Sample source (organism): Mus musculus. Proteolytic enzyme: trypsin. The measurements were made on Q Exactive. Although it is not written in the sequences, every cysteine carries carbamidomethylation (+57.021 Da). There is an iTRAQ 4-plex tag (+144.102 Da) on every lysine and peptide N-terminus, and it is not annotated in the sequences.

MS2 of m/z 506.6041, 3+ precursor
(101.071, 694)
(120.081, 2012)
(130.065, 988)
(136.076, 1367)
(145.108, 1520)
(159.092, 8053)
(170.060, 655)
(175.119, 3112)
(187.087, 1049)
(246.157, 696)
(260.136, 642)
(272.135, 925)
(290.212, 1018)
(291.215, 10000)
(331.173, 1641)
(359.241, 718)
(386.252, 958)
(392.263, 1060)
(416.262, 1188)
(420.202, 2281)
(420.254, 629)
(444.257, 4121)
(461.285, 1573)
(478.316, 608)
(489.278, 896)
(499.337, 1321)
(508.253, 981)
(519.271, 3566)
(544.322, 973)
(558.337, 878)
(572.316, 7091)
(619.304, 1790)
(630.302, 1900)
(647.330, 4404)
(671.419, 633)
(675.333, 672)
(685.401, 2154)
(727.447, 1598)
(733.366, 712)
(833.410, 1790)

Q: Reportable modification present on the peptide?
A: No reportable modification.

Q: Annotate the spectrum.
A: 175.119: y1, 420.202: y3, 519.271: y4, 647.330: y5, 833.410: y6, 260.136: b1, 331.173: b2, 444.257: b3, 572.316: b4, 685.401: b5, 272.135: y2-NH3, 630.302: y5-NH3, 416.262: a3, 544.322: a4, 101.071: immonium Q, 159.092: immonium W, 145.108: cleaved tag

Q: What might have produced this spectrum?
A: DALQLWQVMNR (0.99)

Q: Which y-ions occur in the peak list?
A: y1, y3, y4, y5 and y6.